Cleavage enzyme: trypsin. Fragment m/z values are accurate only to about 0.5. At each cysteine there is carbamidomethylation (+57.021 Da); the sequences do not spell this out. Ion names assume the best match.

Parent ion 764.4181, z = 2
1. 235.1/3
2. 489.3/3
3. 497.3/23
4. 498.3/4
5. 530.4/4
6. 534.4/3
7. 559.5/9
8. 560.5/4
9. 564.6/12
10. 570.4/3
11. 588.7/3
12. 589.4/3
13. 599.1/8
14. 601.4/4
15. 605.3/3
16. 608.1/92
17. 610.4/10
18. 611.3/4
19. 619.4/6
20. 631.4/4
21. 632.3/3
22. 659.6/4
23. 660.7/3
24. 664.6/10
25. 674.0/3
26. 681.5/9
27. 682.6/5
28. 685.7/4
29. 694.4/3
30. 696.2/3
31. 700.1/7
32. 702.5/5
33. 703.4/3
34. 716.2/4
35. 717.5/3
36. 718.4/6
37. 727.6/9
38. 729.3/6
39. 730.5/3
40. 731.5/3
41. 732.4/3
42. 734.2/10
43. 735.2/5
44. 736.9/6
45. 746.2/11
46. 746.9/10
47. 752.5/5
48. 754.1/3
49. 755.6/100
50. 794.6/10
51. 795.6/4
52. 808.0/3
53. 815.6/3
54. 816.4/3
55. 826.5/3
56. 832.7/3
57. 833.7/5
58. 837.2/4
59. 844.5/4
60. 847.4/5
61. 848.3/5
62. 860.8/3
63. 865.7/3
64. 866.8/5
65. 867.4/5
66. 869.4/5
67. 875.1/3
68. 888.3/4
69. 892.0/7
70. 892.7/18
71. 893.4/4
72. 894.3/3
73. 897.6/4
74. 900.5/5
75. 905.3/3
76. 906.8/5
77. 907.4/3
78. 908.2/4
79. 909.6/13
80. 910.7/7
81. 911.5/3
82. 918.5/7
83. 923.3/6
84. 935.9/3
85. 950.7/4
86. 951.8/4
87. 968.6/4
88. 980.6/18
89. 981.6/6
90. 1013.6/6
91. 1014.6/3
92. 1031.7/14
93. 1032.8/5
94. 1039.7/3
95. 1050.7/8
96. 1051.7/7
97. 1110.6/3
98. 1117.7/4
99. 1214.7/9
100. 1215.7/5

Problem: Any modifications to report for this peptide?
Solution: No, none to report.

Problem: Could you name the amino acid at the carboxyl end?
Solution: Arginine, R.

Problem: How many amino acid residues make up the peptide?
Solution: 15 residues long.

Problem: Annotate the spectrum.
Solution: 497.3 = y5; 610.4 = y6; 681.5 = y7; 794.6 = y8; 909.6 = y9; 980.6 = y10; 1117.7 = y11; 559.5 = y11^2; 1214.7 = y12; 608.1 = y12^2; 664.6 = y13^2; 619.4 = b6; 847.4 = b8; 918.5 = b9; 1031.7 = b10; 599.1 = y12-H2O^2; 530.4 = b5-H2O; 601.4 = b6-H2O; 900.5 = b9-H2O; 1013.6 = b10-H2O; 1110.6 = b11-H2O; 755.6 = precursor-H2O^2; 498.3 = y5+i; 611.3 = y6+i; 682.6 = y7+i; 795.6 = y8+i; 910.7 = y9+i; 981.6 = y10+i; 1014.6 = b10-H2O+i; 1032.8 = b10+i; 1215.7 = y12+i

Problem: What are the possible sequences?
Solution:
* EALPHADLALPAGPR (very strong)

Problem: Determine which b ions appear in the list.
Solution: b6, b8, b9 and b10.